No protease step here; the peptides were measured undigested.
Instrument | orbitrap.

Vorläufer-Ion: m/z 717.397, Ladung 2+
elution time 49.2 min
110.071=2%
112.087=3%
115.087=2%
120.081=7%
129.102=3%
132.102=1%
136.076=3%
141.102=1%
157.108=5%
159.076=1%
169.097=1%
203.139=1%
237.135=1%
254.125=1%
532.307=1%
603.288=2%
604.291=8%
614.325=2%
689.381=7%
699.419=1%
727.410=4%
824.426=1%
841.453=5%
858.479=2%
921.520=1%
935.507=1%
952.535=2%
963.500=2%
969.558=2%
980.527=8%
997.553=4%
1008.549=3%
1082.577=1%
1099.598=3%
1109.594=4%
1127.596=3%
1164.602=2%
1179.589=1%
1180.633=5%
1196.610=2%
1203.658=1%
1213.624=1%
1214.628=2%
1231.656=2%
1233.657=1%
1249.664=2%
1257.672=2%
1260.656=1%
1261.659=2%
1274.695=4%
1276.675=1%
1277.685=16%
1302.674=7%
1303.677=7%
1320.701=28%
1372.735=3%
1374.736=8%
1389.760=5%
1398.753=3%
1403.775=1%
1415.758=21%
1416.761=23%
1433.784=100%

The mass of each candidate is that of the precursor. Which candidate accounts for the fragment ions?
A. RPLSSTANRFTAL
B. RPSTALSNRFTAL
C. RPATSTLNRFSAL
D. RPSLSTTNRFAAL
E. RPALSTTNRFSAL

C, peptide RPATSTLNRFSAL. Matched b and y ions stand at 7 for A, 7 for B, 12 for C, 7 for D and 10 for E.

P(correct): 99%
Fragment matches:
132.102	y1
203.139	y2
921.520	y8
1008.549	y9
1109.594	y10
1180.633	y11
1277.685	y12
614.325	b6
727.410	b7
841.453	b8
997.553	b9
1231.656	b11
1260.656	y12-NH3
237.135	b2-NH3
824.426	b8-NH3
980.527	b9-NH3
1127.596	b10-NH3
1214.628	b11-NH3
699.419	a7
969.558	a9
1203.658	a11
1433.784	precursor
112.087	immonium R-NH3
120.081	immonium F